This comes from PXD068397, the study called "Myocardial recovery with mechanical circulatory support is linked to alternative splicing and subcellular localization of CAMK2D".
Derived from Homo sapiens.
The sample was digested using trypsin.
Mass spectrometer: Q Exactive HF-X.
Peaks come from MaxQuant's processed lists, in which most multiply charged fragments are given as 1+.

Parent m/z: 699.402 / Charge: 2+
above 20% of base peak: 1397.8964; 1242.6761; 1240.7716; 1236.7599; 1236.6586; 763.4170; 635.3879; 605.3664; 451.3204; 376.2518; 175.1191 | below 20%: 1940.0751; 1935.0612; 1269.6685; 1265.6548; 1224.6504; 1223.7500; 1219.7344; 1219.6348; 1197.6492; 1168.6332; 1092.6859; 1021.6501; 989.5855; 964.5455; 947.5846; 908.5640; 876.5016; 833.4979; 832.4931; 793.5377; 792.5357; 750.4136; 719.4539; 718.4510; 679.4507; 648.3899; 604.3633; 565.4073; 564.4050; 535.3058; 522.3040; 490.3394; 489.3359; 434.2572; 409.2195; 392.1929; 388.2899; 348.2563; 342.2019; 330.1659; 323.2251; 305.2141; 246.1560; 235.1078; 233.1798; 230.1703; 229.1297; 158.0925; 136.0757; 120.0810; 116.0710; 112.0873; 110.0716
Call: [TMTpro]-ETLDILYAR - firm, 99%
Mods: a TMTpro tag on the N-terminus; Formula: C57[13C]7H105N13[15N]2O19; Calculated mass: 1396.7887 Da; From protein: Citramalyl-CoA lyase, mitochondrial (CLYBL, Q8N0X4); Location: 218-226; Observed mass: 1396.789 Da
Fragment ions: y5 = 635.3879, y1 = 175.1191, b4 = 763.4170, b5 = 876.5016, cleaved tag = 305.2141, immonium Y = 136.0757, y8 = 964.5455, b6 = 989.5855, y3-NH3 = 392.1929, b1 = 434.2572, y1-NH3 = 158.0925, y2-NH3 = 229.1297, y4 = 522.3040, y2 = 246.1560, y3 = 409.2195, internal TLD = 330.1659, b2 = 535.3058, immonium R-NH3 = 112.0873, internal LDI = 342.2019, b3 = 648.3899, y6 = 750.4136